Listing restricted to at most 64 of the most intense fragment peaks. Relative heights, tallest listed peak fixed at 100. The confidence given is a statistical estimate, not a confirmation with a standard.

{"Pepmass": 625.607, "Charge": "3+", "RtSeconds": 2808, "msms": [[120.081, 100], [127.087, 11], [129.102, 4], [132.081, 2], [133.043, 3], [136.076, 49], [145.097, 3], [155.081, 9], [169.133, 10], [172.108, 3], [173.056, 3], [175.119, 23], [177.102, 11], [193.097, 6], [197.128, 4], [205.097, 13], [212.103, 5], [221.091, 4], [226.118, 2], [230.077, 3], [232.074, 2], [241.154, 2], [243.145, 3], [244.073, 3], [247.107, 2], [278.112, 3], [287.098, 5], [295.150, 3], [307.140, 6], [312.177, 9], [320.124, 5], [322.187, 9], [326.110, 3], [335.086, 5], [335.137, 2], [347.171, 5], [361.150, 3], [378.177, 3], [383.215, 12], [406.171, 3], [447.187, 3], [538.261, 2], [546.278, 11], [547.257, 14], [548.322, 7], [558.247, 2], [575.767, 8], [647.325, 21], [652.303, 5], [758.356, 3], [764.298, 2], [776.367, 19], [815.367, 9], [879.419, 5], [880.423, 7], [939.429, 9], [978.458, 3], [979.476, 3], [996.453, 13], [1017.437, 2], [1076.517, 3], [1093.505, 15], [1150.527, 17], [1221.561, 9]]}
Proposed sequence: FGDGGGYAGPGYETYAHR
Chance of being right: 99%
Also possible: none
Chemical formula: C84H111N23O27
Matched intensity: 77%
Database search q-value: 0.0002
Measured neutral mass: 1873.799 Da
Residues the ladder does not order: F1-G2, G4-Y7
Assignments: 120.08: immonium F | 127.09: internal GP-CO | 136.08: immonium Y | 155.08: internal GP | 173.06: internal GD | 175.12: y1 | 177.10: a2 | 193.10: internal GY-CO | 205.10: b2 | 212.10: internal GPG | 221.09: internal GY | 226.12: internal AGP | 230.08: internal GDG | 278.11: internal GGY | 287.10: internal GDGG | 295.15: y2-NH3 | 312.18: y2 | 320.12: b3 | 335.14: internal GGGY | 383.22: y3 | 447.19: internal PGYE | 546.28: y4 | 547.26: y9^2 | 575.77: y10^2 | 647.33: y5 | 758.36: y6-H2O | 764.30: b9-H2O | 776.37: y6 | 939.43: y7 | 996.45: y8 | 1093.51: y9 | 1150.53: y10 | 1221.56: y11

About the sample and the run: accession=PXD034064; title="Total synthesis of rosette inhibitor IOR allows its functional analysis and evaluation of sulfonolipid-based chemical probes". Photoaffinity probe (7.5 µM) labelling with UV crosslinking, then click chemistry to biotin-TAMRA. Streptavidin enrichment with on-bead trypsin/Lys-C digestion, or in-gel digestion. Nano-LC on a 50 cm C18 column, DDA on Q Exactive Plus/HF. Proteins were digested with trypsin.